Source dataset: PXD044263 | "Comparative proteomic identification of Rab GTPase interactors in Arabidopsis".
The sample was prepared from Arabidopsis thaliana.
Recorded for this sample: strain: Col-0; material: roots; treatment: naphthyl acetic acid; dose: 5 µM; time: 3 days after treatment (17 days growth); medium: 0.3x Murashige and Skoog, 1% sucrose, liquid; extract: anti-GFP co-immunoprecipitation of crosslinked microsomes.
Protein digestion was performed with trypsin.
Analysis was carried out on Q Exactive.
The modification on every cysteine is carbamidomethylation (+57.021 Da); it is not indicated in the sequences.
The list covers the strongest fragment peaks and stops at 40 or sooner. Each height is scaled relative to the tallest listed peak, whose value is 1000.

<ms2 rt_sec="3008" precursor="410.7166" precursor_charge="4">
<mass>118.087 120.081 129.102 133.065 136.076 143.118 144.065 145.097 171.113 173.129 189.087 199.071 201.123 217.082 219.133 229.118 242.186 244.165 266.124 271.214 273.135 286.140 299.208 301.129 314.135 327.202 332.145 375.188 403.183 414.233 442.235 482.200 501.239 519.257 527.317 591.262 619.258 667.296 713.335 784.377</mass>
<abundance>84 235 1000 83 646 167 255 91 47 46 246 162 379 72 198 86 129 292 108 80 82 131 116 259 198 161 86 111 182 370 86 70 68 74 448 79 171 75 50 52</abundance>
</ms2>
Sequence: LKGLDIDTAGHHYTV
Estimated probability: 0.99
Close rivals: none close
Mods: none
Calculated monoisotopic mass: 1638.8366 Da
Precursor mass error: +0.4 ppm
Cleavages seen: 8 of 14
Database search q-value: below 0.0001
Assigned peaks: 118.087 is y1, 219.133 is y2, 519.257 is y4, 713.335 is y6, 784.377 is y7, 242.186 is b2, 299.208 is b3, 527.317 is b5, 201.123 is y2-H2O, 501.239 is y4-H2O, 271.214 is a3, 266.124 is int(AGH), 286.140 is int(GLD), 332.145 is int(GHH), 403.183 is int(AGHH), 414.233 is int(KGLD), 136.076 is imm Y